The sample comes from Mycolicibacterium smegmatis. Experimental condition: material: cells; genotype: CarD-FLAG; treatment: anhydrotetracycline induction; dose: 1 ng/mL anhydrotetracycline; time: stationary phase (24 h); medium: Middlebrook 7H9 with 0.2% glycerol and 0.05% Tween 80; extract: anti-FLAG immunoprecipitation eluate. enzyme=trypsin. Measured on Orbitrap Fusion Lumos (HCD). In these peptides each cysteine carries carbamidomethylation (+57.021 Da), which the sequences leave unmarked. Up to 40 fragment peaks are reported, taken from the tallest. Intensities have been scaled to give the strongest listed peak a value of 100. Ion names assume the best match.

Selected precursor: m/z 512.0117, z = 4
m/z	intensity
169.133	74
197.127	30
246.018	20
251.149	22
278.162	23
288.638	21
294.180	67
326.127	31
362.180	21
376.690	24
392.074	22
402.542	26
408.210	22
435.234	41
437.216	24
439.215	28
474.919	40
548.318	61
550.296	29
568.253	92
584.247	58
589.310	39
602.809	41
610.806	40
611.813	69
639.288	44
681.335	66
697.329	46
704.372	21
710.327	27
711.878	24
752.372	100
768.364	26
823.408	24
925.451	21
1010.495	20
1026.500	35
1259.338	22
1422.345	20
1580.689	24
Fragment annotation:
294.180	y2
925.451	y6
1026.500	y7
611.813	y9++
408.210	y9+++
326.127	b3
568.253	b5
681.335	b6
752.372	b7
376.690	b7++
823.408	b8
602.809	y9-H2O++
169.133	int PV-CO
197.127	int PV
251.149	int HI
435.234	int PVTH
437.216	int GHIE
548.318	int PVTHI
Assignment: MGHIELAAPVTHIW(diox)YFK
How sure: high, 85%
Calculated monoisotopic mass: 2044.0241 Da; Mass error: -3.1 ppm; Explained intensity: 57%; Backbone bonds with an ion: 8 of 16; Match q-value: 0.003; Order not fixed by the main ion series: M1-H3, I4-E5, P9-V10, H12-Y15, F16-K17